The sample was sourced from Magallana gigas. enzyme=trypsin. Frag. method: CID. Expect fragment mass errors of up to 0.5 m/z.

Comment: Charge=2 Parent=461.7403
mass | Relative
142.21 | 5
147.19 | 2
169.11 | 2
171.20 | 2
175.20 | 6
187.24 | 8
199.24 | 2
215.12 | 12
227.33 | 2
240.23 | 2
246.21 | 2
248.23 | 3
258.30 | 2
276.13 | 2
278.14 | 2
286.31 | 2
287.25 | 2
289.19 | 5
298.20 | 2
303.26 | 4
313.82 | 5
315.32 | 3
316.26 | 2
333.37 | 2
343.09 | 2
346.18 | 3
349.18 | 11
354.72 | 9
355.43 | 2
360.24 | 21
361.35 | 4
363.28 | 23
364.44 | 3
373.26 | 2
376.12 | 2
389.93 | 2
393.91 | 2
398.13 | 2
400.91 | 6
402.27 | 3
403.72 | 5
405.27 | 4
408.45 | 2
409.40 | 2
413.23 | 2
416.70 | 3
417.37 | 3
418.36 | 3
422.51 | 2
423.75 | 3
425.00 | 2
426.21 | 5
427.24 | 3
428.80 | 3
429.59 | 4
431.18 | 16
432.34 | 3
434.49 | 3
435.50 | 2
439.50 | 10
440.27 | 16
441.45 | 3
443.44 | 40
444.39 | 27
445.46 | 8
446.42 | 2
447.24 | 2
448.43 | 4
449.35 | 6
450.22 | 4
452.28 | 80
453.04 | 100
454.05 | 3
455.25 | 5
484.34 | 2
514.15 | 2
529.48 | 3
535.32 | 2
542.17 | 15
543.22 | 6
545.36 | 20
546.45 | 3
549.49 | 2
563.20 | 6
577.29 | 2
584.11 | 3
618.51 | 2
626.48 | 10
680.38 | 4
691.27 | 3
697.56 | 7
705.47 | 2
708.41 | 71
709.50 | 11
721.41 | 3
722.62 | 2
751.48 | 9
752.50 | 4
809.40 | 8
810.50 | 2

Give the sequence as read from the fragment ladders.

Precursor: m/z 461.7403; charge: 2+; neutral mass: 921.466 Da.

y series from the C-terminal end, starting value H2O + H+ (19.018):
y1 175.20: +156.18 = R
y2 303.26: +128.06 = K/Q
y ion 431.18: +127.92 = a gap that may be K/Q, or A + G (this step gives no order)
y ion 545.36: +114.18 = N
y ion 708.41: +163.05 = Y
y ion 809.40: +100.99 = T
Last y ion to whole peptide (MH+): 113.07 = L/I

The steps fix LTYN[127.92 Da](K/Q)R, where a mass stands for residues that they leave open. Leu and Ile weigh the same, so both are written L.

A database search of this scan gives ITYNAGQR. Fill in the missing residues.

127.92 = AG (calculated 128.059)
Whole peptide: calculated 921.467 Da, measured 921.466.

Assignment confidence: very high, 99%
Assigned peaks:
453.04 prec-H2O++
708.41 y6
360.24 y3 or b3-H2O
545.36 y5
431.18 y4
215.12 b2
709.50 y6 13C
354.72 y6++
809.40 y7
187.24 a2
175.20 y1
303.26 y2
432.34 y4 13C
546.45 y5 13C
810.50 y7 13C